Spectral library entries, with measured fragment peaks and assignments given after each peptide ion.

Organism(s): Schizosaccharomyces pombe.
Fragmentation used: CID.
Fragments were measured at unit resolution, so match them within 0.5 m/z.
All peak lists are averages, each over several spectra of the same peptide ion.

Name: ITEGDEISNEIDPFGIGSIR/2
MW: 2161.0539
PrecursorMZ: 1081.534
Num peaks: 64
375.30 3 y3
432.20 17 y4
433.30 4 y4 iso1
498.60 4
545.50 4 y5
580.40 2
584.40 3 y6-18
602.40 14 y6
603.50 4 y6 iso1
672.50 2
740.20 4 b7-18
749.50 4 y7
758.40 6 b7
782.40 2
803.30 2
828.40 5
846.50 100 y8
847.50 25 y8 iso1
858.40 2
864.60 3
896.20 3
954.60 2
957.30 2
961.60 59 y9
962.50 21 y9 iso1
971.20 4
973.30 3
1019.50 5
1026.20 5
1035.70 4
1038.50 3
1052.20 4
1053.60 5
1056.00 8
1063.70 12
1149.50 2
1166.60 6
1173.30 2
1183.60 10 b11-18
1184.30 12
1185.60 3 y11-18
1201.60 12 b11
1202.70 10 b11 iso1
1203.60 11 y11
1204.10 4
1298.60 6 b12-18
1299.60 5
1316.50 42 b12
1317.60 24
1318.70 7
1387.70 3 y13-17
1404.80 29 y13
1405.70 17 y13 iso1
1517.80 5 y14
1518.80 5 y14 iso1
1560.80 9 b14
1646.90 6 y15
1695.70 5
1712.80 4 b16-18
1730.80 23 b16
1731.70 15 b16 iso1
1787.70 4 b17
1970.10 4 b19-18
1988.90 4
Posterior probability: 99%

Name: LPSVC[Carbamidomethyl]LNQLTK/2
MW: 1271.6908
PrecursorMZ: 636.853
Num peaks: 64
266.30 7
284.30 7
298.30 7 b3
347.10 6
351.30 5
361.30 6 y3
369.10 6
379.20 5 b4-18
380.20 9
397.40 5 b4
399.00 4
414.40 5
439.20 10
471.20 5
489.50 7
513.70 5
522.00 16
523.30 13
537.40 5
557.40 6 b5
563.70 7
572.10 9
572.40 6
580.40 100 y10^2+
583.10 6
584.30 9
586.00 9
591.00 7
593.40 6
596.30 6
599.40 6
600.60 7
601.30 9
603.40 22 y5
604.70 14
605.50 7
610.30 18
613.90 6
616.70 6
618.50 20
619.40 19
620.40 5
622.10 10
624.60 11
626.00 12
627.50 53 parent-18^2+
627.80 51
628.50 23
655.50 8
664.50 6
670.00 5
716.50 18 y6
717.50 9 y6 iso1
786.90 5
798.20 7
876.50 59 y7
877.50 24 y7 iso1
975.60 22 y8
976.50 10 y8 iso1
1008.70 5
1045.30 6
1062.50 32 y9
1063.60 20 y9 iso1
1126.30 5
Posterior probability: 99%

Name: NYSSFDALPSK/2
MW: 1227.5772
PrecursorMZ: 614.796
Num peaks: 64
250.20 17 a2
261.30 6
278.10 16 b2
331.30 42 y3
444.30 14 y4
463.40 9
507.40 6
551.50 11
553.30 12
556.60 35
557.90 12 y10^2+
562.40 7
563.30 6
565.40 8
574.30 7
578.50 11
579.40 16
580.20 7
587.40 19
588.30 20
589.40 6
591.50 6
592.70 7
593.40 8
596.40 19
597.10 35
598.20 10
599.20 13 b5
600.30 7
600.90 6
602.70 20
603.40 6
605.90 100 parent-18^2+
624.30 10
630.40 7 y6
686.50 10
704.30 12
736.20 6
737.30 8
761.40 8
764.60 6
767.50 7
777.40 10 y7
785.30 8 b7
787.90 19
788.60 8
815.30 6
817.30 6
836.20 8
838.50 7
863.40 8
864.40 24 y8
865.40 6 y8 iso1
874.50 8
880.30 9 b8-18
881.40 16 b8-17
898.40 34 b8
899.40 8 b8 iso1
920.40 7
951.40 71 y9
952.50 17 y9 iso1
953.50 28
1003.50 11
1083.50 6
Posterior probability: 99%

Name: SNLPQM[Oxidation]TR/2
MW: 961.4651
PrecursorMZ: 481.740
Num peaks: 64
175.20 4 y1
202.10 21 b2
260.90 11
274.00 8
276.20 5 y2
287.10 4 a3
294.20 3
297.10 4 b3-18
315.20 19 b3
316.20 3
324.70 12 y5^2+
334.70 3
338.30 3
366.10 3
368.20 5
377.50 6
381.20 30 y6^2+
381.80 6
407.60 3
409.30 4
417.20 3
418.20 3
423.10 5 y3
427.70 7
428.80 22
431.50 3
432.50 3
435.20 5
436.40 8
437.30 8
438.20 5
439.00 5
444.70 3
445.50 4
446.30 9
447.20 5
449.40 4
450.30 7
453.30 4
455.30 7
457.50 4
459.90 8
461.20 4
463.10 39
464.10 32
465.30 7
466.50 5
469.60 22
469.90 5
472.50 52
473.10 68 parent-18^2+
473.90 11
475.80 6
551.30 3 y4
591.20 5
593.70 4
602.60 4
648.40 100 y5
649.30 12 y5 iso1
690.40 18
719.50 4
747.30 7
761.40 17 y6
762.40 4 y6 iso1
Posterior probability: 99%